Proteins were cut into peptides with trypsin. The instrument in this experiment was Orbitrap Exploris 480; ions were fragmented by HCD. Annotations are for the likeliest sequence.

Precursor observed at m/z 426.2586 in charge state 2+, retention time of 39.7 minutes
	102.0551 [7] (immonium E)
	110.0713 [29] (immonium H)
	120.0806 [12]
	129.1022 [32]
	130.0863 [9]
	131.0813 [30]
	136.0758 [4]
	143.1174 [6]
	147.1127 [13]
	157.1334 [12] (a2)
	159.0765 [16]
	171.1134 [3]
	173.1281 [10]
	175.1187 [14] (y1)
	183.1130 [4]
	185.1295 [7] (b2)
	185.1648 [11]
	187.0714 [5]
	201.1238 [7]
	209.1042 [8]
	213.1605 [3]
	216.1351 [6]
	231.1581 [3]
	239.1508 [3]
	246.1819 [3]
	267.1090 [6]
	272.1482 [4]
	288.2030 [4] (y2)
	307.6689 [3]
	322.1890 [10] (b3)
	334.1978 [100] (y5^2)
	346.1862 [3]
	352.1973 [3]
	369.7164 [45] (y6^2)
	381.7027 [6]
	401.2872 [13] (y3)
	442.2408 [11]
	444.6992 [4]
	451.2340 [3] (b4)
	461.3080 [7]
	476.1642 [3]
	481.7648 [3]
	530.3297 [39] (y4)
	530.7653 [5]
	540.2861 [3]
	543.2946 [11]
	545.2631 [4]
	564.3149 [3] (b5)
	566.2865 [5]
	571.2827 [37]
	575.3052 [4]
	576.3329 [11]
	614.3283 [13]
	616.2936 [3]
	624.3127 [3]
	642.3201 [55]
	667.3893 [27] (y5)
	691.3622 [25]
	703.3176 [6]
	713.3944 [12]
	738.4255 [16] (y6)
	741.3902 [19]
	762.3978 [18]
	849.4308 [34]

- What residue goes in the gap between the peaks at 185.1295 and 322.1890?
  The spacing of 137.0595 matches histidine (H), whose residue mass is 137.0589.

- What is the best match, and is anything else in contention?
  IAHELLR [firm]
Likely co-fragmented peptide: VRGEEAVISADDSKVK, charge 4, m/z 426.48; its peaks: y1 147.1127, y2 246.1819, b4 442.2408, y4 461.3080, b5 571.2827, y5 576.3329, b6 642.3201, y6 691.3622, b7 741.3902, y7 762.3978, y8 849.4308